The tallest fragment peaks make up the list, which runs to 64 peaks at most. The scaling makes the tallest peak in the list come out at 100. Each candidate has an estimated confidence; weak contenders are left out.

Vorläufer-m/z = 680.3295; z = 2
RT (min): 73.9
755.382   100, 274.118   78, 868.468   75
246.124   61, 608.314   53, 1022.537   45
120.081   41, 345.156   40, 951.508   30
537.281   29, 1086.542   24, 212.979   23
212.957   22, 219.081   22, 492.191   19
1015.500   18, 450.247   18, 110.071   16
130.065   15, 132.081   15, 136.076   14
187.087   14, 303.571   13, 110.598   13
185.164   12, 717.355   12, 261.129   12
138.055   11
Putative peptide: SWAM(ox)LFASAGFR
Reliability: 99%
Modified residues: oxidation on M4 | Calculated mass: 1358.6441 Da | Share of listed intensity explained: 79% | Cleavages seen: 7 of 11 | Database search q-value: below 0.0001 | Protein: Lambda-crystallin homolog (CRYL1, Q8SPX7) | Protein positions: 23-34 | Protein's organism: Bos taurus | Precursor neutral mass: 1358.644 Da | Stretches of unproven order: S1-W2, A9-R12
Marked peaks:
755.382   100 "y7", 274.118   78 "b2", 868.468   75 "y8"
246.124   61 "a2", 608.314   53 "y6", 1022.537   45 "y10-CH4SO"
120.081   41 "imm F", 345.156   40 "b3", 951.508   30 "y9-CH4SO"
537.281   29 "y5", 1086.542   24 "y10", 212.979   23 "none"
212.957   22 "none", 219.081   22 "AM(ox) internal", 492.191   19 "b4"
1015.500   18 "y9", 450.247   18 "y4", 110.071   16 "none"
130.065   15 "none", 132.081   15 "none", 136.076   14 "none"
187.087   14 "none", 303.571   13 "none", 110.598   13 "none"
185.164   12 "none", 717.355   12 "none", 261.129   12 "M(ox)L internal"
138.055   11 "none"

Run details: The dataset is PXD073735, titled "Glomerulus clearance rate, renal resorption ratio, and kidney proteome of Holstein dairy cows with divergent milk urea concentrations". The sample analysed here came from Bos taurus. Conditions of this sample: strain: German Holstein; material: kidney cortex and medulla; medium: total mixed ration, 15% crude protein. The proteins underwent trypsin digestion. Source instrument: Q Exactive HF.